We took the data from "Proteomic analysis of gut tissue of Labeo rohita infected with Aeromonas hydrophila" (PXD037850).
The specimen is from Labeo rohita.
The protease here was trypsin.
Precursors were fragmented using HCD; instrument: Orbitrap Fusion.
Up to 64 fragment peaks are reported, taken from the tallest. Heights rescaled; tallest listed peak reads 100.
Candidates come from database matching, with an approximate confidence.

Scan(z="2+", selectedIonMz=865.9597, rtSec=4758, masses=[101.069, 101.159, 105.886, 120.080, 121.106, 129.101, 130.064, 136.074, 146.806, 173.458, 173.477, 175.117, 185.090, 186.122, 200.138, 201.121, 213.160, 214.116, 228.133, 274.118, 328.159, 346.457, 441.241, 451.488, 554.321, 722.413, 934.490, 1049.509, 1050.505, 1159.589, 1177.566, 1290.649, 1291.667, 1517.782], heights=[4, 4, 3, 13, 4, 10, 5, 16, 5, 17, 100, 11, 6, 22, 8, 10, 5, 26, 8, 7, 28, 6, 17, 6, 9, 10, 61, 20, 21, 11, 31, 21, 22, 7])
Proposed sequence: NVNLLQDPDYALTVR
Chance of being right: 99%
Modified residues: none; Chemical formula: C76H123N21O25; Bonds covered: 8 of 14; Protein match: Cadherin-17 (H4Q32_017559, A0ABQ8LZ38); Location: 248-262; Taxon: Labeo rohita; Neutral mass: 1729.905 Da; Order not fixed by the main ion series: N1-V2, P8-D9, Y10-V14
Annotated peaks: 101.069 is Q immonium, 136.074 is Y immonium, 175.117 is y(1), 186.122 is a(2), 200.138 is internal NL-CO, 201.121 is internal TV, 214.116 is b(2), 228.133 is internal NL, 328.159 is b(3), 441.241 is b(4), 554.321 is b(5), 722.413 is y(6), 934.490 is y(8), 1049.509 is y(9), 1050.505 is y(9) 13C, 1177.566 is y(10), 1290.649 is y(11), 1517.782 is y(13)